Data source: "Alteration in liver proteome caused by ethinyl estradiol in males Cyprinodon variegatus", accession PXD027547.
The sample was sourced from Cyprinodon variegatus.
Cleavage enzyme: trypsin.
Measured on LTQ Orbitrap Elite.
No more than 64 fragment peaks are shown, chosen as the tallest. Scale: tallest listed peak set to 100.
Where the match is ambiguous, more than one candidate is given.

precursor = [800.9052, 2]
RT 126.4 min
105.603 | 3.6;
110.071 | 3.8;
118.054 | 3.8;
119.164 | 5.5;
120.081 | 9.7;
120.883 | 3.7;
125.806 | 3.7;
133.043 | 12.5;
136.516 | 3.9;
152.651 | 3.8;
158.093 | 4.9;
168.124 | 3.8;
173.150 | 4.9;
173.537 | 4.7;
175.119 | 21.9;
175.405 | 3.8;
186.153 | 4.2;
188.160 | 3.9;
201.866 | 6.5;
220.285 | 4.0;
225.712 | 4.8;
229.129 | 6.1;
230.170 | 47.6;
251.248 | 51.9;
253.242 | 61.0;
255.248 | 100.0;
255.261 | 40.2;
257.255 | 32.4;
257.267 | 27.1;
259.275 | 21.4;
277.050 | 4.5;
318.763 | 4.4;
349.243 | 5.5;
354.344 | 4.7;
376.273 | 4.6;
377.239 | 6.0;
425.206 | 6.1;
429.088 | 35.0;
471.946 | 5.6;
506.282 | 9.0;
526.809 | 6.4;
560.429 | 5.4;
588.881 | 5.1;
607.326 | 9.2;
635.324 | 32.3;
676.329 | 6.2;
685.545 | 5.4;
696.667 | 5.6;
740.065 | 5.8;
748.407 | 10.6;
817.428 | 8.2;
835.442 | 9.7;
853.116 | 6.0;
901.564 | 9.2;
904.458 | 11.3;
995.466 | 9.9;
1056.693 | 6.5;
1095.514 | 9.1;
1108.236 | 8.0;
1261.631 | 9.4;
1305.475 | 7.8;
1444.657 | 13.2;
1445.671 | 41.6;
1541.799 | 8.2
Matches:
#1 (tmt)-FEEISC(cam)VNFAR	high, 99%
Elemental formula: C68[13C]4H110N17[15N]O21S | Calculated monoisotopic mass: 1599.7918 Da | Precursor error: +2.5 ppm | Matched intensity: 25% | Cleavages seen: 7 of 10 | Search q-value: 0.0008 | Species: Cyprinodon variegatus | Observed mass: 1599.796 Da
Annotated peaks:
120.081,imm F
133.043,imm C(cam)
158.093,y1-NH3
175.119,y1
229.129,y2-NH3
230.170,intact tag
349.243,a1
377.239,b1
506.282,b2
607.326,a3
635.324,b3
748.407,b4
817.428,b5-H2O
835.442,b5
995.466,b6
1095.514,y9